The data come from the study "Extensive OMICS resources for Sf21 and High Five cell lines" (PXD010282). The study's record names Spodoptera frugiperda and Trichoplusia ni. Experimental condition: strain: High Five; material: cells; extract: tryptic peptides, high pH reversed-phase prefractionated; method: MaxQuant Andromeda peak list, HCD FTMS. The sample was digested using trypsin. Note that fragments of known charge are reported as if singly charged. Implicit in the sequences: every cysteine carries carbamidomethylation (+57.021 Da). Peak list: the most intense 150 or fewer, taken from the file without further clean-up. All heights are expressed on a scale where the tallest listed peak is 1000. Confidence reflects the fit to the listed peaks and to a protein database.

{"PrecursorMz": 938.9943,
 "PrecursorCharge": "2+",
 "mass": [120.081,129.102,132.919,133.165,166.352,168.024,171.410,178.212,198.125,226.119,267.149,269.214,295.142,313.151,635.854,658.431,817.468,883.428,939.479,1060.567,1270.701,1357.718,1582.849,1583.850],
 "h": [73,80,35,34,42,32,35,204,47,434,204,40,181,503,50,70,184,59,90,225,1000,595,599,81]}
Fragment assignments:
* 658.431 = y6
* 1060.567 = y10
* 1270.701 = y12
* 635.854 = y12²⁺
* 1357.718 = y13
* 1582.849 = y15
* 295.142 = b2
* 129.102 = y1-H2O
* 267.149 = a2
* 198.125 = int(PQ-CO)
* 226.119 = int(PQ)
* 313.151 = int(PQS)
* 120.081 = imm(F)
* 1583.850 = y15 iso1
Matches:
#1 FFPQSPLTADDAQAIKK: very likely, 90%
Formula: C86H133N21O26 | Calculated mass: 1875.9731 Da | Mass error: +0.5 ppm | Matched intensity: 85% | Cleavages seen: 5 of 16 | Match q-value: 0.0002 | From protein: Mitochondrial import inner membrane translocase subunit TIM50 (LOC113503506, A0A7E5WMG0) | Observed mass: 1875.974 Da | Residues whose order the peaks leave open: P3-Q4, P6-L7, T8-D11, A12-K17